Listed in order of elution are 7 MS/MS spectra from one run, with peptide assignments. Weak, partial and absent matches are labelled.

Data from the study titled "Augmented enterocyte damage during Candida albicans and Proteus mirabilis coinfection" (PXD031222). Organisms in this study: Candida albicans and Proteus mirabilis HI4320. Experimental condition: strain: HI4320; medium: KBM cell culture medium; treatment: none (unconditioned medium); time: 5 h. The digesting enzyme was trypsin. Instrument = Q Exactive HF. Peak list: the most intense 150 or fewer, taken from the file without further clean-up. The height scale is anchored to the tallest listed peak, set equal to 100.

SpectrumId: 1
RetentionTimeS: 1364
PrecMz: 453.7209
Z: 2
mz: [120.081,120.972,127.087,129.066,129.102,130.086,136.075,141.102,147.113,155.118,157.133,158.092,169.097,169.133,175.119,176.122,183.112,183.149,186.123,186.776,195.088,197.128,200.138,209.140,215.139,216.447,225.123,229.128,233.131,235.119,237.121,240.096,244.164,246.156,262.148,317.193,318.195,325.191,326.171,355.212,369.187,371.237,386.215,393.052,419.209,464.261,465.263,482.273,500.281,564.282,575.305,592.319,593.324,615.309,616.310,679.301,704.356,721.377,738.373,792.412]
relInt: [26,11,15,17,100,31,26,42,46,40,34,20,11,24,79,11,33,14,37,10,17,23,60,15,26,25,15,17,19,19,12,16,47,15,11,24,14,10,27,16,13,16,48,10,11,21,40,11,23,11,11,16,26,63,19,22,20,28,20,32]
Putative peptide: unknown
Neutral mass: 905.427 Da

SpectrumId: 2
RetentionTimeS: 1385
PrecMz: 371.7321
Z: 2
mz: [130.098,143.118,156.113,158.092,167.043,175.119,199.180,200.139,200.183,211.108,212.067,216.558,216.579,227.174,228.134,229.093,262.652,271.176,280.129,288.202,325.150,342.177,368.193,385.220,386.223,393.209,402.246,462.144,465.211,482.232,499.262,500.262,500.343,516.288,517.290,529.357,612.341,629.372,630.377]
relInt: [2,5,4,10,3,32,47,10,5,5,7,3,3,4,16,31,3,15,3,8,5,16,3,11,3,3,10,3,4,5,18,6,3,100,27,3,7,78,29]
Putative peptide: no confident match
Neutral mass: 741.450 Da

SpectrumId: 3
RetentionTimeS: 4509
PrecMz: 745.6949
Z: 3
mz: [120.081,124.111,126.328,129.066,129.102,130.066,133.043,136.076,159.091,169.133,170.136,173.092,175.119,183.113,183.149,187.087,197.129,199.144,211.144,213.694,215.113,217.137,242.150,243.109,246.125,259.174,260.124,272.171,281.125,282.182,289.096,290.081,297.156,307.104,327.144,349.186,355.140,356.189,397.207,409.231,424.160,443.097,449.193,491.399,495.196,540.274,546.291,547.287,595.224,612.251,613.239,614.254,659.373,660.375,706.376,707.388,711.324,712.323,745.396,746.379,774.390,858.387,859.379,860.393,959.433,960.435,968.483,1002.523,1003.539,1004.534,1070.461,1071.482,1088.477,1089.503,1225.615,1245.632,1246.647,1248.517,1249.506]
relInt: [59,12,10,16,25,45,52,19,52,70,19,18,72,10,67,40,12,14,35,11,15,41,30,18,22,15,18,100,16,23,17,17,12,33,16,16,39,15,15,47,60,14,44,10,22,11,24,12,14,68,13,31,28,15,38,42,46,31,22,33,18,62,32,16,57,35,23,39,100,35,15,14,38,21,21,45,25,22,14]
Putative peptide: no peptide assigned
Neutral mass: 2234.063 Da

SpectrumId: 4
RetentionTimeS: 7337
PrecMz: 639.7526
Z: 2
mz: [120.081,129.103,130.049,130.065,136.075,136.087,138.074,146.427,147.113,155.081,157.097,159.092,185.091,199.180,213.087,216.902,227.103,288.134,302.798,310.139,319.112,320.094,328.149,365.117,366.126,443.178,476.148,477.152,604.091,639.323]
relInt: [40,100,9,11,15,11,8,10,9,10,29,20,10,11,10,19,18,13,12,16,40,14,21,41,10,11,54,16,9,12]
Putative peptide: unknown
Neutral mass: 1277.491 Da

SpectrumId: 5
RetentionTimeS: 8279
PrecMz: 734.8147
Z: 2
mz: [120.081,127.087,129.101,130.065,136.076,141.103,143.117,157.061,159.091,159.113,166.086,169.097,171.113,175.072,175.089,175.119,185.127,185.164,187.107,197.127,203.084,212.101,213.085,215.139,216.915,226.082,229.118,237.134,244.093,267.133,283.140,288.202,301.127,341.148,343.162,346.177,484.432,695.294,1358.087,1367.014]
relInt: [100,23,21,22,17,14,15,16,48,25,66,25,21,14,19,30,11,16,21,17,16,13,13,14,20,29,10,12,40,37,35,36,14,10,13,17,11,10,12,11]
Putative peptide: SSSVEDPANWETF (confidence 0.65)
Neutral mass: 1467.615 Da
Assignments:
y1 166.086
y2 267.133
b2 175.072
b2-H2O 157.061
b3-H2O 244.093
b4-H2O 343.162
internal PAN 283.140
imm. F 120.081
imm. W 159.091

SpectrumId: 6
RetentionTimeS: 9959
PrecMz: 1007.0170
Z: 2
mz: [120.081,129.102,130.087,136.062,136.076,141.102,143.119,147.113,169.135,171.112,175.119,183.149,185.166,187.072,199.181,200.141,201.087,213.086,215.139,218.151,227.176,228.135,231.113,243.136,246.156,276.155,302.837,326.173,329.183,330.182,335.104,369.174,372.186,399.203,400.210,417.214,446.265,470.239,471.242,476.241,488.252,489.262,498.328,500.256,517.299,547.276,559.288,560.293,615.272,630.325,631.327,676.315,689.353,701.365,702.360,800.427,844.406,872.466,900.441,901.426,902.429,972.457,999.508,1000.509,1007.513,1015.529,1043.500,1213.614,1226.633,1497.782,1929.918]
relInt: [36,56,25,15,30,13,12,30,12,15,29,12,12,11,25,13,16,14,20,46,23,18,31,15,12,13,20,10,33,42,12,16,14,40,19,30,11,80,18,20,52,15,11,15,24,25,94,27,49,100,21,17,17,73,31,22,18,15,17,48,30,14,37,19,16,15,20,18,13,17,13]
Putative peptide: not identified
Neutral mass: 2012.019 Da

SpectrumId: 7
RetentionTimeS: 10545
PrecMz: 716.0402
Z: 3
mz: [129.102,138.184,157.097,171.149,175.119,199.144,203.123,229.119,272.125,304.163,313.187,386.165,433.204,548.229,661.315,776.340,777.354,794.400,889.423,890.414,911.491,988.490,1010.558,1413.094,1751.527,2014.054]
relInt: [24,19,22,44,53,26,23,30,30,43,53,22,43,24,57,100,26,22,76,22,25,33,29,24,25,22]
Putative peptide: not identified
Neutral mass: 2145.099 Da